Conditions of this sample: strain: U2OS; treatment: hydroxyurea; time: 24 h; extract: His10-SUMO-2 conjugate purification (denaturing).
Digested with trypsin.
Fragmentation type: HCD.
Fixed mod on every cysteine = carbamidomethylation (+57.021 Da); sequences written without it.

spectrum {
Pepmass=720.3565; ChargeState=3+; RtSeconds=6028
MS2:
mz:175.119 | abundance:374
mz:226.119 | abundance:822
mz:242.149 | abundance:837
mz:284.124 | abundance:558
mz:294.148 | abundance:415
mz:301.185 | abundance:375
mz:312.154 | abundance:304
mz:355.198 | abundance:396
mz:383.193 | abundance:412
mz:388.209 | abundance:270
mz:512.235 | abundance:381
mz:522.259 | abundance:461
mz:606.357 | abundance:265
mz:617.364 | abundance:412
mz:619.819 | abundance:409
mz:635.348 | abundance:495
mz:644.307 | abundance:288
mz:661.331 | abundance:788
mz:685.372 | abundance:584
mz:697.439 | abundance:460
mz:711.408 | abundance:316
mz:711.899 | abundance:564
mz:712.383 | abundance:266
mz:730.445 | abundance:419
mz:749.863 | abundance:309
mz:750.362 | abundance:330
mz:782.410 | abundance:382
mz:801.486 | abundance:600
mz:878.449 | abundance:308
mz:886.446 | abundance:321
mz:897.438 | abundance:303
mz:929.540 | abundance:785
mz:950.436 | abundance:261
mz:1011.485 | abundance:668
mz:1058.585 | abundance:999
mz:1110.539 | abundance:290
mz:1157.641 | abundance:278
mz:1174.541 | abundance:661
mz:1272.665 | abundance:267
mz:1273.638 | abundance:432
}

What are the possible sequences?
  LQFGSQPQVYNDFLDIM[Oxidation]K (99%)

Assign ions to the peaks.
y2	294.148
y4	522.259
y5	635.348
y6	782.410
y7	897.438
y8	1011.485
y9	1174.541
y12²⁺	749.863
b2	242.149
b6	661.331
b8	886.446
y6-NH3²⁺	383.193
y9-CH4SO	1110.539
b6-NH3	644.307
y12²⁺ 13C	750.362

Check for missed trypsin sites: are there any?
No.

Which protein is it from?
Paired amphipathic helix protein Sin3a (SIN3A, Q96ST3), residues 135 to 152.